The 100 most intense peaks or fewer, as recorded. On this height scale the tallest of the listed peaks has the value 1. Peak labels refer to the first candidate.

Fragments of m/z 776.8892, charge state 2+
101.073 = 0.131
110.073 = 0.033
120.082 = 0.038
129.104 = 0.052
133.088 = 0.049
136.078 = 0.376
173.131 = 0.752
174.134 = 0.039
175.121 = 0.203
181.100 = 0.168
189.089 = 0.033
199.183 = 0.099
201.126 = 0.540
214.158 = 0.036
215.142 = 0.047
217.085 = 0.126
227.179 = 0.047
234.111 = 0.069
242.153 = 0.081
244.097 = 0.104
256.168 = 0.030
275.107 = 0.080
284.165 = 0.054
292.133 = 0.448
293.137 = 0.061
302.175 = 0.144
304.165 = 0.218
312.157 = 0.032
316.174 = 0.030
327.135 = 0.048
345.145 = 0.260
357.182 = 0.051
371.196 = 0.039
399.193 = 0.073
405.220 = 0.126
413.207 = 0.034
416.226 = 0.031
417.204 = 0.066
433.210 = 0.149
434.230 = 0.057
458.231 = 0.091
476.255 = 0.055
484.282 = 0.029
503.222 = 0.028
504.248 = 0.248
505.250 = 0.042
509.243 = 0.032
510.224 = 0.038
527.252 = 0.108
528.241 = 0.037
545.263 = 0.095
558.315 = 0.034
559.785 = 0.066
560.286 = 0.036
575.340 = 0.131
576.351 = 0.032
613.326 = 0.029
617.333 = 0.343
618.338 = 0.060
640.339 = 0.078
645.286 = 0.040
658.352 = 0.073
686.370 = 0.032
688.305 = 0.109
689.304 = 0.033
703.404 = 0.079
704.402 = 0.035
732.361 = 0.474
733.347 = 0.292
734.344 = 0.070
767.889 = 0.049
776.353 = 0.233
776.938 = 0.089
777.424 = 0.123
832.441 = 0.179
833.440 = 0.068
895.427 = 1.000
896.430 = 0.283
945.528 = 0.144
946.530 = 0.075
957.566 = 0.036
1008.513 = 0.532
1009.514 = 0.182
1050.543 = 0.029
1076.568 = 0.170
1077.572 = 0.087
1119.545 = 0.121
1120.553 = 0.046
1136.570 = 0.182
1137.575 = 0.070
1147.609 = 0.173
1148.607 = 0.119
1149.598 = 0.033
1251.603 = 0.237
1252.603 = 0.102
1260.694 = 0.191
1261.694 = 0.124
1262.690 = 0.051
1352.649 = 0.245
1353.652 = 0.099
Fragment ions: 101.073 = immonium Q; 136.078 = immonium Y; 173.131 = a2; 174.134 = a2 M+1; 175.121 = y1; 189.089 = TD-CO internal; 201.126 = b2; 214.158 = QL-CO internal; 215.142 = LT internal; 217.085 = TD internal; 242.153 = QL internal; 244.097 = DQ internal; 284.165 = b3-H2O; 302.175 = b3; 304.165 = y2; 327.135 = TDQ-H2O internal; 345.145 = TDQ internal; 357.182 = DQL internal; 399.193 = b4-H2O; 417.204 = b4; 433.210 = y3; 458.231 = LTDQ internal; 504.248 = y4; 505.250 = y4 M+1; 527.252 = b5-H2O; 528.241 = b5-NH3; 545.263 = b5; 559.785 = y9-H2O++; 560.286 = y9-H2O++ M+1; 617.333 = y5; 618.338 = y5 M+1; 640.339 = b6-H2O; 658.352 = b6; 732.361 = y6; 767.889 = precursor-H2O++; 895.427 = y7; 896.430 = y7 M+1; 1008.513 = y8; 1009.514 = y8 M+1; 1119.545 = y9-NH3; 1120.553 = y9-NH3 M+1; 1136.570 = y9; 1137.575 = y9 M+1; 1251.603 = y10; 1252.603 = y10 M+1; 1352.649 = y11; 1353.652 = y11 M+1
Sequence: SLTDQLYDLAEER (confidence 99%)
Calculated mass: 1551.7417 Da
Error: +14.3 ppm
Precursor neutral mass: 1551.764 Da
Looks chimeric with: YQLAMIEQPFGVR [z=2] - 292.133 = b2; 405.220 = b3; 476.255 = b4; 575.340 = y5; 832.441 = y7; 945.528 = y8; 1076.568 = y9; 1147.609 = y10; 1260.694 = y11

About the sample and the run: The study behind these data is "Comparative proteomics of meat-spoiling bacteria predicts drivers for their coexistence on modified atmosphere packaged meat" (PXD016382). Protease: trypsin. MS/MS on Q Exactive HF-X, fragmentation by HCD.